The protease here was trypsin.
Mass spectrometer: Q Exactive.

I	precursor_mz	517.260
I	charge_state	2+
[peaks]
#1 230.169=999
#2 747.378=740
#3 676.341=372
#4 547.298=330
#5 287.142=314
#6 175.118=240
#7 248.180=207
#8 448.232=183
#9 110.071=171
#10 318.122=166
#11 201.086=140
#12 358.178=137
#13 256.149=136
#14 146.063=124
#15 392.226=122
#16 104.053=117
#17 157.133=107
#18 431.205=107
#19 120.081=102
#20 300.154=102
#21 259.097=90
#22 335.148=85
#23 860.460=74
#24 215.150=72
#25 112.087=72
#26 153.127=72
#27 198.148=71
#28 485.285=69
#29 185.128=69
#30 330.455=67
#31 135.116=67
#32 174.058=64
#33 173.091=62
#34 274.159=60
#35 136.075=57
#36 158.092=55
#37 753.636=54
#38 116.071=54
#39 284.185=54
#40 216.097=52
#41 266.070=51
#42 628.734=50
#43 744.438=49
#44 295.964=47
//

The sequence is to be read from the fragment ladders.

The precursor sits at m/z 517.260 with charge 2+, so the neutral mass is 1032.505 Da.

Reading the y ions from the C-terminus, with water plus a proton (19.018) as the start:
y1 175.118: +156.100 = R
y2 335.148: +160.030 = C(+57.02)
y3 448.232: +113.084 = L/I
y4 547.298: +99.066 = V
y5 676.341: +129.043 = E
y6 747.378: +71.037 = A
y7 860.460: +113.082 = L/I
From: last y ion; to: whole peptide (MH+); difference: 173.05 = M with the terminal +42.01

b-ion ladder, read starting at the N-terminus, from a single proton (1.007):
b1 174.058: +173.051 = M with the terminal +42.01
b2 287.142: +113.084 = L/I
b3 358.178: +71.036 = A

Answer: the peptide is [+42.0106]-MIAEVLC[+57.0215]R, with calculated mass 1032.510 Da. The mass differences alone cannot distinguish L from I.

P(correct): 99%
Assignments: 104.053 (Imm-M), 112.087 (Imm-R-NH3), 146.063 (a1), 157.133 (IA-CO internal), 158.092 (y1-NH3), 173.091 (AE-CO internal), 174.058 (b1), 175.118 (y1), 185.128 (IA internal), 201.086 (AE internal), 287.142 (b2), 300.154 (AEV internal), 318.122 (y2-NH3), 335.148 (y2), 358.178 (b3), 431.205 (y3-NH3), 448.232 (y3), 547.298 (y4), 676.341 (y5), 747.378 (y6), 860.460 (y7)